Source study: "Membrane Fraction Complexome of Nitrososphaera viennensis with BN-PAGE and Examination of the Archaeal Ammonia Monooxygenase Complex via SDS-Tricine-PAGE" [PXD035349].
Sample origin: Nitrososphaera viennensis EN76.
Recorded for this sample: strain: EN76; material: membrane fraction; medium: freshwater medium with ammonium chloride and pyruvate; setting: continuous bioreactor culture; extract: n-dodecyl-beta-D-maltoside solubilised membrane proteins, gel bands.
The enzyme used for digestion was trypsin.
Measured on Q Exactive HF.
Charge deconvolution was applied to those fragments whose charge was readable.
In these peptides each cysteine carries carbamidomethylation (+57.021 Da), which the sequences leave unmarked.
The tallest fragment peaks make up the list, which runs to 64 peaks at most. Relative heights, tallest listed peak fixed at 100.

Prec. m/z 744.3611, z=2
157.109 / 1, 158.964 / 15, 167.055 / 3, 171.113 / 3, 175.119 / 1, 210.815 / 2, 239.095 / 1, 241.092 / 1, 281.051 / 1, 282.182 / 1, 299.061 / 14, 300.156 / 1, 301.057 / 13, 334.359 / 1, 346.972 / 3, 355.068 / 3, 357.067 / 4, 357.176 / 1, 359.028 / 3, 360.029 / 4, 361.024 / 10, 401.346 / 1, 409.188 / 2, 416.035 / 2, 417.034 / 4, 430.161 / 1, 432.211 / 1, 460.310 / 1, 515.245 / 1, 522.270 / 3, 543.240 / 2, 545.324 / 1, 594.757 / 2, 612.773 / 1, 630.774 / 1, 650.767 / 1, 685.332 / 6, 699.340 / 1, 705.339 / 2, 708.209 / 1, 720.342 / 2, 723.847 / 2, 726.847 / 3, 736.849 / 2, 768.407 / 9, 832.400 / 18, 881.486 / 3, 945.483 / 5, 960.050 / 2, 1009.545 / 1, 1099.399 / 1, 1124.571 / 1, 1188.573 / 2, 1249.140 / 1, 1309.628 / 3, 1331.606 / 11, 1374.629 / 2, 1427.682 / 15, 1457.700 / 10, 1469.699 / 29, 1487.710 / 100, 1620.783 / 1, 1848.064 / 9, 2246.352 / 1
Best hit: IGEDQIFYLM(ox)SR
Confidence: 0.90
Alternatives: none in contention
Modifications: oxidation on M10 | Molecular formula: C66H102N16O21S | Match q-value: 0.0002 | Organism: Nitrososphaera viennensis | Observed mass: 1486.708 Da | Residues whose order the peaks leave open: D4-Q5, M10-S11
Fragment ions: precursor (1487.71); y(6) (832.40); y(6)-CH4SO (768.41); y(5) (685.33); y(7) (945.48); y(4) (522.27); b(2) (171.11); y(7)-CH4SO (881.49); y(9) (1188.57); b(5) (543.24); y(3) (409.19); y(11) (1374.63); y(8)-CH4SO (1009.55); a(5) (515.25); y(9)-CH4SO (1124.57); y(1) (175.12); y(1)-H2O (157.11); b(3) (300.16)